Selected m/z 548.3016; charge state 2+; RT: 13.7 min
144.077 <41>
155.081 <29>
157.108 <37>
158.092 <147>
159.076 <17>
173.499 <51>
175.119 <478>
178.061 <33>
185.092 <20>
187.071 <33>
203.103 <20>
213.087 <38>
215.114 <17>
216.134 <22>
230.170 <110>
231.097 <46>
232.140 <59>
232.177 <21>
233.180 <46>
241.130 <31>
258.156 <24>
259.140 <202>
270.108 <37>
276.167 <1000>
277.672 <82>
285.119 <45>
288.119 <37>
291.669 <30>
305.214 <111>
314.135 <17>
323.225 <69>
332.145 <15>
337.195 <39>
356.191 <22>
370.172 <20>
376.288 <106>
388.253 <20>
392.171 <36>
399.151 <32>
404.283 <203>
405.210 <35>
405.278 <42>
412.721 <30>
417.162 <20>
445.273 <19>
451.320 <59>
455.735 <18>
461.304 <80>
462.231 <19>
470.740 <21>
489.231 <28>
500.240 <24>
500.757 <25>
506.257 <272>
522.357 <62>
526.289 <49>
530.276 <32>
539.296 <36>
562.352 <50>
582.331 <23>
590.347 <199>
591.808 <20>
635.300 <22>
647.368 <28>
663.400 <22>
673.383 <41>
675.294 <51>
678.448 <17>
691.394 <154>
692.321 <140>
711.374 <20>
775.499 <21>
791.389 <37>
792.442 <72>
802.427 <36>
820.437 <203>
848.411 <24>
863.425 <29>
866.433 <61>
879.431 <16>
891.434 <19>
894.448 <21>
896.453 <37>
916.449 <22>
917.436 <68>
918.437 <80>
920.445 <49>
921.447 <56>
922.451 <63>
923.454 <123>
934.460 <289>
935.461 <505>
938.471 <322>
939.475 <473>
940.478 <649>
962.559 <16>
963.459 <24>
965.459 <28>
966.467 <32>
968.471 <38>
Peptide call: [+304.2071]-VGETETR
Certainty: confident, 99%
Lower-ranked matches: -
Modified residues: a TMTpro tag on the N-terminus
Intensity explained: 47%
Bonds covered: 6 of 6
Protein: DDB1- and CUL4-associated factor 7 (Dcaf7, A6HJZ8)
Neutral mass: 1094.589 Da
Identified fragments: y_2 at 276.167, y_1 at 175.119, y_4 at 506.257, b_1 at 404.283, b_5 at 820.437, y_2-17 at 259.140, b_3 at 590.347, b_4 at 691.394, y_1-17 at 158.092, y_6 at 692.321, whole tag at 305.214, a_1 at 376.288, b_2 at 461.304, a_5 at 792.442, y_6-17 at 675.294, a_3 at 562.352, int(ET) at 231.097, b_4-18 at 673.383, int(ET-18) at 213.087, int(GET-18) at 270.108, y_1-18 at 157.108, int(GET) at 288.119, b_5-18 at 802.427, prec-18^2+ at 539.296, y_3 at 405.210, int(GE) at 187.071, y_4-17 at 489.231, y_2-18 at 258.156, a_4 at 663.400, y_5 at 635.300, int(ET-28) at 203.103, int(GETE) at 417.162, int(TET-18) at 314.135, int(GE-28) at 159.076, int(TET) at 332.145

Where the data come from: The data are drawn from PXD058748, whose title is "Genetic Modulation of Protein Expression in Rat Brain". Species: Rattus norvegicus. Experimental condition: material: whole brain. The digest was prepared with trypsin. Measured on Orbitrap Fusion (HCD).